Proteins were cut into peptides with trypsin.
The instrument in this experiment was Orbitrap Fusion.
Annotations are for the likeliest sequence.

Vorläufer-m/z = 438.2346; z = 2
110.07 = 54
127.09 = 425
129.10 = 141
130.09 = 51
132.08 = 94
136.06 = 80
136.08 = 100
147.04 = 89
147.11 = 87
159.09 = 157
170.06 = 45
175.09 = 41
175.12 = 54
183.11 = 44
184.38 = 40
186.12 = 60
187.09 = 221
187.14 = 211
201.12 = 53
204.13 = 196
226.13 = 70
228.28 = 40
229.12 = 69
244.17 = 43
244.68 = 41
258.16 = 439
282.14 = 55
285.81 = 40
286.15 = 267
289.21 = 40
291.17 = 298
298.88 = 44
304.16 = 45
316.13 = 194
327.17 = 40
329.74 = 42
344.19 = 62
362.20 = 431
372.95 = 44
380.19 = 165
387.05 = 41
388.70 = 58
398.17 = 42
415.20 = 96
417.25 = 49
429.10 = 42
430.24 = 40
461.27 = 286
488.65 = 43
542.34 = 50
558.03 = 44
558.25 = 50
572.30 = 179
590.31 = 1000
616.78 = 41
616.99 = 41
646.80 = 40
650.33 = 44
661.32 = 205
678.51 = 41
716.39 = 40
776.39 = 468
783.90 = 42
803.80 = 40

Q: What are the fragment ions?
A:
129.10	y1-H2O
130.09	y1-NH3
147.11	y1
159.09	immonium W
186.12	y2-H2O
201.12	EV-CO internal
204.13	y2
229.12	EV internal
258.16	a2
286.15	b2
291.17	y3
316.13	WE internal
344.19	y4-H2O
362.20	y4
380.19	y7-NH3++
388.70	y7++
415.20	b3
461.27	y5
572.30	y6-H2O
590.31	y6
776.39	y7

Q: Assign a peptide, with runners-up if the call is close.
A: VWEVASGK (near certain, 99%)

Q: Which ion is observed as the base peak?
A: The ion observed at m/z 590.31 is y6. It represents the last 6 residues (EVASGK), charge 1+.